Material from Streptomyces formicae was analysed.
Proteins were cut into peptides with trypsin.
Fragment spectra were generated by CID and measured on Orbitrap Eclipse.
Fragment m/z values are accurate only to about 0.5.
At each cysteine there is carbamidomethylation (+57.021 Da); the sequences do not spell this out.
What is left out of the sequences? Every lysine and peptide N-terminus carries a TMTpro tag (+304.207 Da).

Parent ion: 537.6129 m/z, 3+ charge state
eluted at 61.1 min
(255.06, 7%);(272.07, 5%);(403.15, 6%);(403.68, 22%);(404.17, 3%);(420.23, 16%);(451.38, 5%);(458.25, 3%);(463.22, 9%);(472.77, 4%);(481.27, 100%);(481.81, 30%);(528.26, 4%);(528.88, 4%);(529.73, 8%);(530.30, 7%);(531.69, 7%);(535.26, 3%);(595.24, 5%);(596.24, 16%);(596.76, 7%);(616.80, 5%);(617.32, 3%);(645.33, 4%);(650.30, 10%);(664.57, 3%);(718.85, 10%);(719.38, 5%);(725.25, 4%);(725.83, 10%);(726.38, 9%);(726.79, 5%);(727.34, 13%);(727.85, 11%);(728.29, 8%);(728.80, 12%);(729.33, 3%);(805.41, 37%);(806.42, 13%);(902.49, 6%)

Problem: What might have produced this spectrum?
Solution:
* DDDRPLYWAR (prob. 99%)

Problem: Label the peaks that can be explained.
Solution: 403.15 (y6++); 420.23 (b1); 481.27 (y7++); 535.26 (b2); 595.24 (y4); 596.24 (y9++); 650.30 (b3); 718.85 (b9++); 805.41 (y6)